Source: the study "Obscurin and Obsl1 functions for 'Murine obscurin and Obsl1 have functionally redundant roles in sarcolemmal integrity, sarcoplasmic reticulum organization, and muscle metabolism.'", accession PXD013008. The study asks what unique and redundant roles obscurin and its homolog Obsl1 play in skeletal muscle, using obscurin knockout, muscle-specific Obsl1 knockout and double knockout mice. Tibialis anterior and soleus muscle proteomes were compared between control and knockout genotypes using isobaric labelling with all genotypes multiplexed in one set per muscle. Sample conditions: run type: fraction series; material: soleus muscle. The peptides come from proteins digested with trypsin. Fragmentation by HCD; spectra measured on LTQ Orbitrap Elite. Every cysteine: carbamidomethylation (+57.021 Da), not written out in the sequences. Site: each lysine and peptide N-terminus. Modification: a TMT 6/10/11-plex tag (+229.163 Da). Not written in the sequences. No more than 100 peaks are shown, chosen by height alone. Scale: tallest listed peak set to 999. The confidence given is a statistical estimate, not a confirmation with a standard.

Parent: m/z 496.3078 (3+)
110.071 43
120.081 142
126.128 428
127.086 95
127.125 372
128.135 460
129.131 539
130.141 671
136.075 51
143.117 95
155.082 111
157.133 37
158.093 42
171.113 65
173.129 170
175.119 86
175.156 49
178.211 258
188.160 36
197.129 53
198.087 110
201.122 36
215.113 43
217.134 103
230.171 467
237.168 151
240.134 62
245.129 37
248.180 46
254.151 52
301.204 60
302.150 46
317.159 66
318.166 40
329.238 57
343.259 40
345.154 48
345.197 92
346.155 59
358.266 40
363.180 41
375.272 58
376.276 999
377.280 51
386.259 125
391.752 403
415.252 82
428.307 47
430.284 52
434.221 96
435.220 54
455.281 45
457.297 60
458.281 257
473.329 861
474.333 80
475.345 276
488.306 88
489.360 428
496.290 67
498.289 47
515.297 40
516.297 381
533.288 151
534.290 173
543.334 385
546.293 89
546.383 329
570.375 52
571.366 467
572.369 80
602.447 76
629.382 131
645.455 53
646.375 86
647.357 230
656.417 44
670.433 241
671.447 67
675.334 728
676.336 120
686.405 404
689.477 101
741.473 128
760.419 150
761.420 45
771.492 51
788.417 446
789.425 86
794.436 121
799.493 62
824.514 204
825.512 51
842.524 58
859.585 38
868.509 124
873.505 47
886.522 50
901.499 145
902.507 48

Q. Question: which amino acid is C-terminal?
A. Lysine (K)

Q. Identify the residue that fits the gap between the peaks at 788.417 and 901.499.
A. The gap amounts to 113.082; the matching residue is leucine or isoleucine (L/I) at residue mass 113.084.

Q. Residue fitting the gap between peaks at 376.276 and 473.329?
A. The residue mass of proline (P) is 97.053, which matches the gap of 97.053.

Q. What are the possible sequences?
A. GVCELLIPK
Reliability: very high, 99%

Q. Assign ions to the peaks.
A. 126.13 reporter ion, 127.13 reporter ion, 128.14 reporter ion, 129.13 reporter ion, 130.14 reporter ion, 230.17 whole tag, 237.17 y2^2, 358.27 a2, 376.28 y1, 377.28 y1+i, 386.26 b2, 473.33 y2, 474.33 y2+i, 546.29 b3, 675.33 b4, 676.34 b4+i, 760.42 a5, 761.42 a5+i, 788.42 b5, 789.43 b5+i, 873.51 a6, 901.50 b6, 902.51 b6+i
Probable second peptide in the scan: ANTIGISLIK, 3+, precursor 496.66. Ions: 415.25 b2, 489.36 y2, 516.30 b3, 602.45 y3, 629.38 b4, 686.41 b5, 689.48 y4, 799.49 b6, 859.59 y6, 886.52 b7